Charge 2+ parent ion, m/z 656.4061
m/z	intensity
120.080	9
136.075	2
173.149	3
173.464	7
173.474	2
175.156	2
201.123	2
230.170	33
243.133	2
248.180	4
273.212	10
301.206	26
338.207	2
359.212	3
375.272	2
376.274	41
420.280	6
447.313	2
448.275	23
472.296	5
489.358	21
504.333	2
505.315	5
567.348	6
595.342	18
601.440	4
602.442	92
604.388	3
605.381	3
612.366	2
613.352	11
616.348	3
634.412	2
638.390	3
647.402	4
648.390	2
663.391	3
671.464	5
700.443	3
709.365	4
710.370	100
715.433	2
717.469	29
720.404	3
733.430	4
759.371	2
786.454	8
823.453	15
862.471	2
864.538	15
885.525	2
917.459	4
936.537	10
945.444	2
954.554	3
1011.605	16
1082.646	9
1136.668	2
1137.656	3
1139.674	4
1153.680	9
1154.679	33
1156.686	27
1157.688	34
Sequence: [+229.1629]-AFFDLLK[+229.1629]
Match probability: 99%
Other candidates: none
Modifications: a TMT 6/10/11-plex tag on the N-terminus and a TMT 6/10/11-plex tag on K7
Formula: C59[13C]8H104N10[15N]2O14
Theoretical neutral mass: 1310.8004 Da
Error: -2.1 ppm
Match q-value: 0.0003
Protein: Mitochondrial outer membrane protein porin (CTHT_0063120, G0SEB1)
Protein's organism: Chaetomium thermophilum
Identified fragments: 120.080 -> imm(F), 230.170 -> whole tag, 273.212 -> a1+, 301.206 -> b1+, 376.274 -> y1+, 420.280 -> a2+, 448.275 -> b2+, 489.358 -> y2+, 567.348 -> a3+, 595.342 -> b3+, 602.442 -> y3+, 647.402 -> parent-H2O++, 700.443 -> y4-NH3+, 710.370 -> b4+, 717.469 -> y4+, 823.453 -> b5+, 864.538 -> y5+, 936.537 -> b6+, 1011.605 -> y6+

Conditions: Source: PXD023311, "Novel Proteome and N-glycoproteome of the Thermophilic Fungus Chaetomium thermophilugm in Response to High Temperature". The material is from Thermochaetoides thermophila. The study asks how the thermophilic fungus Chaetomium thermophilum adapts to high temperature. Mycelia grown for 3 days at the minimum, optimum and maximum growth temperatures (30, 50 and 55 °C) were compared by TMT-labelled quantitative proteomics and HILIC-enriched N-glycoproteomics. Experimental condition: strain: CGMCC 3.17990; material: mycelium; medium: CCM medium; time: 3 days growth; temperature: 30, 50 and 55 °C mixed in one TMT set; fraction: 1. The proteins had been digested by trypsin. Note that the data were acquired on Q Exactive Plus with HCD fragmentation.